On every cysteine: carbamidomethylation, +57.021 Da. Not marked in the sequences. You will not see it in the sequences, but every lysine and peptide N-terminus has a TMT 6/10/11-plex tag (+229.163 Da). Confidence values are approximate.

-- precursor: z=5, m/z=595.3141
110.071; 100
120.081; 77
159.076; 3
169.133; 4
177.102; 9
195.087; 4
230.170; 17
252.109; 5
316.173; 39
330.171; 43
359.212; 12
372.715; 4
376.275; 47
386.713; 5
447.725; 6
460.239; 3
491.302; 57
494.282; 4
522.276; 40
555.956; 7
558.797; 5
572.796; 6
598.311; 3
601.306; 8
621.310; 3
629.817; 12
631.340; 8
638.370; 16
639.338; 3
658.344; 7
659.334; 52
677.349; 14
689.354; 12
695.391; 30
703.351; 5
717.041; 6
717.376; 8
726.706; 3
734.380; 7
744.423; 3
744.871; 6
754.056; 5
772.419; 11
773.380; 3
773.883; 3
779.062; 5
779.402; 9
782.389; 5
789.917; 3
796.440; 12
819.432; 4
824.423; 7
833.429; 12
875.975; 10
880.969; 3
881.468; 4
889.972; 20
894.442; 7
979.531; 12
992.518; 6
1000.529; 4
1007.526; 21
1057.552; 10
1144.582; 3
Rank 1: EYHLPVNREPNSLHGGFTGFDK
ID confidence: 99%
PTMs: only the fixed ones; Elemental formula: C129[13C]8H204N34[15N]2O38; Theoretical neutral mass: 2971.5346 Da; Mass error: -0.2 ppm; Bonds covered: 15 of 21; Protein match: Galactose mutarotase (Galm, Q8K157); Position in protein: 94-115
Identified fragments: 110.07 (Imm-H), 120.08 (Imm-F), 159.08 (int(TG)), 195.09 (int(HG)), 230.17 (intact tag), 252.11 (int(HGG)), 330.17 (b3++), 359.21 (b1), 376.28 (y1), 386.71 (b4++), 491.30 (y2), 494.28 (a2), 522.28 (b2), 555.96 (b12+++), 631.34 (a3), 638.37 (y3), 639.34 (b14+++), 658.34 (b15+++), 659.33 (b3), 677.35 (b16+++), 689.35 (y11-NH3++), 695.39 (y4), 734.38 (y18+++), 744.42 (a4), 772.42 (b4), 779.06 (b19+++), 779.40 (b19+++ iso1), 789.92 (b11++), 796.44 (y5), 824.42 (b12-H2O++), 833.43 (b12++), 880.97 (b13-H2O++), 881.47 (b13-H2O++ iso1), 889.97 (b13++), 1000.53 (y7), 1057.55 (y8)

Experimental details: Sampled organism(s): Mus musculus. Recorded for this sample: strain: C57BL/6N; sex: male and female mixed in TMT set. The protease here was trypsin. Note that the data were acquired on Orbitrap Exploris 240 with HCD fragmentation.